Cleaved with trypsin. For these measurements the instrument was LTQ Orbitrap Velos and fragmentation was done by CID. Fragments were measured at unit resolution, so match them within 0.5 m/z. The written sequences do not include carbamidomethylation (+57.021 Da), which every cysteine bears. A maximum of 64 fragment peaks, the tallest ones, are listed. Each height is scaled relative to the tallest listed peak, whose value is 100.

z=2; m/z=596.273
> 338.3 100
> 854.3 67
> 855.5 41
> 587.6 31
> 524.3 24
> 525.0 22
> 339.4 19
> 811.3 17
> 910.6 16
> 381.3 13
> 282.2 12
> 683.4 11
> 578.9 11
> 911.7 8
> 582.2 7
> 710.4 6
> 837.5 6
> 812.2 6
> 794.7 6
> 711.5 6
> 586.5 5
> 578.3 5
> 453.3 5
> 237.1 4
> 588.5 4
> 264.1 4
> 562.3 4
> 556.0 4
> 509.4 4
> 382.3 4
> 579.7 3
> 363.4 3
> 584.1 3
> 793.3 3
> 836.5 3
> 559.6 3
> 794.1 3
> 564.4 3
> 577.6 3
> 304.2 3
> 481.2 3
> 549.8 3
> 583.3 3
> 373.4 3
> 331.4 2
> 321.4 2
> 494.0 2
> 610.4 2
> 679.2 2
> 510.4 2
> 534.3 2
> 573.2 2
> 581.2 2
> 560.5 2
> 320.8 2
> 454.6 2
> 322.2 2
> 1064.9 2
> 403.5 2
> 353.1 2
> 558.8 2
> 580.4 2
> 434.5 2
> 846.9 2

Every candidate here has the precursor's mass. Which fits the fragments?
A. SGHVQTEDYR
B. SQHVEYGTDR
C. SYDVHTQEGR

Final answer: A, SGHVQTEDYR.

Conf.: 99%
Marked peaks: y2 = 338.3, b8 = 854.3, b8+i = 855.5, prec-18^2 = 587.6, y8^2 = 524.3, y6 = 811.3, y7 = 910.6, b4 = 381.3, b3 = 282.2, y5 = 683.4, y7+i = 911.7, y4 = 582.2, b8-17 = 837.5, y6+i = 812.2, y3 = 453.3, b3-18 = 264.1, b4+i = 382.3, y6-18 = 793.3, b8-18 = 836.5, y4+i = 583.3, b6 = 610.4